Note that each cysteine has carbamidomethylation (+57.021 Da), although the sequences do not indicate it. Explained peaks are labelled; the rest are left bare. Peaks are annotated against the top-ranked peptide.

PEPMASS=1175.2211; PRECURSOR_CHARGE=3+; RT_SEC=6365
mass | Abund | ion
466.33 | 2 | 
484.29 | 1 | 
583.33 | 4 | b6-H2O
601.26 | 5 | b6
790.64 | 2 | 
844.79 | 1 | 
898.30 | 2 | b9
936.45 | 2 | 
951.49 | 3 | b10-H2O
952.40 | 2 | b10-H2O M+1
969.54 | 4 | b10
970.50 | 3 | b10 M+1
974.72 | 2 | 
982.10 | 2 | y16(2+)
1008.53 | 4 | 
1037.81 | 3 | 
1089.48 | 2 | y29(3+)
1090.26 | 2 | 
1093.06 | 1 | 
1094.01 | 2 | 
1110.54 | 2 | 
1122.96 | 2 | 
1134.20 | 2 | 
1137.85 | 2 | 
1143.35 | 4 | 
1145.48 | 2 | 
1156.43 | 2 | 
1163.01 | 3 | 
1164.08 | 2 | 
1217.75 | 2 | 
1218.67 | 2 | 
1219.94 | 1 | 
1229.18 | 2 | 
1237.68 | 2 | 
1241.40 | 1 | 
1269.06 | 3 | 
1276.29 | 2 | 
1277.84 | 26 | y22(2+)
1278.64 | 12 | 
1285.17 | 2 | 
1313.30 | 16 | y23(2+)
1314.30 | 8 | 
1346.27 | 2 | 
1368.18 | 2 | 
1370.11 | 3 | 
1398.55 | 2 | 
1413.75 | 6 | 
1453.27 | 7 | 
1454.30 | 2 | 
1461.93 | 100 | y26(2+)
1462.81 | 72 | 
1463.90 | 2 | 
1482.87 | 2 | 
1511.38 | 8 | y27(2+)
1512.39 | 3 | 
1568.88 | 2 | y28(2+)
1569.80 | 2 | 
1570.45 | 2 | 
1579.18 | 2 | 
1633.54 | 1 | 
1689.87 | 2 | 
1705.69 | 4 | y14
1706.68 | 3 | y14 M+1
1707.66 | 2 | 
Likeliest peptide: GTVEDVPSLAPLPGVQKEPEEEEEEDELNESK picked at isotope +1 (more likely than not)

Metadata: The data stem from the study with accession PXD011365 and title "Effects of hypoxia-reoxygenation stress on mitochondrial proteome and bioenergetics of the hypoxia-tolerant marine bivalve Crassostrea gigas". Species of origin: Magallana gigas. Recorded for this sample: material: gill mitochondria; extract: phosphoprotein-enriched mitochondrial proteins. Protease: trypsin. Peptides were fragmented with CID. Fragment masses are of low resolution, good to about 0.5 m/z.